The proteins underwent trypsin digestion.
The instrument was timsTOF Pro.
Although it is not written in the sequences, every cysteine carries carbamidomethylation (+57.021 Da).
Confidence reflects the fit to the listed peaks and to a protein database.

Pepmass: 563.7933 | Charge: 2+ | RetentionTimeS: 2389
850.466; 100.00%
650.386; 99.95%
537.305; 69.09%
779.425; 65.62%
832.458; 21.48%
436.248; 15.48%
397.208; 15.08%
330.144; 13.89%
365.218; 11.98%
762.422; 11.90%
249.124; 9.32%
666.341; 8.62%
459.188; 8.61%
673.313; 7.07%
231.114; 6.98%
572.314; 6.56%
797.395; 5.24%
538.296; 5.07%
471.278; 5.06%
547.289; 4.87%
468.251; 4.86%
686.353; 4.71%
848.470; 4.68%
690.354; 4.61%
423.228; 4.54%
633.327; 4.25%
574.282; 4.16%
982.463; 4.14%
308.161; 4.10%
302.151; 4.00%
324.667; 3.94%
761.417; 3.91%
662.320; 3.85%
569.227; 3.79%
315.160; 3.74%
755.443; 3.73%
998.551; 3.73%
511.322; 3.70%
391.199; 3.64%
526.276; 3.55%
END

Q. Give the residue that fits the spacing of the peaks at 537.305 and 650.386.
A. Subtraction gives 113.081, which matches the residue mass of leucine or isoleucine (L/I) (113.084).

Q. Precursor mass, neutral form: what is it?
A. It comes to 1125.572 Da, via (m/z − 1.00728) × 2.

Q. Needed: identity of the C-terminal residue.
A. Lysine, written K.

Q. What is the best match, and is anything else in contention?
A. EFAELTAFAK
Assignment confidence: very high

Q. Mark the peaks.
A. 249.12 -> a2, 330.14 -> b3-18, 365.22 -> y3, 391.20 -> TAFA internal, 436.25 -> y4, 459.19 -> b4-18, 537.31 -> y5, 650.39 -> y6, 673.31 -> b6-18, 761.42 -> y7-18, 779.43 -> y7, 832.46 -> y8-18, 850.47 -> y8

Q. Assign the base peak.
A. The ion y8 accounts for m/z 850.466: the last 8 residues (AELTAFAK), charge 1+.

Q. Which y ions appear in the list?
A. y3, y4, y5, y6, y7 and y8.

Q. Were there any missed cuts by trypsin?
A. No.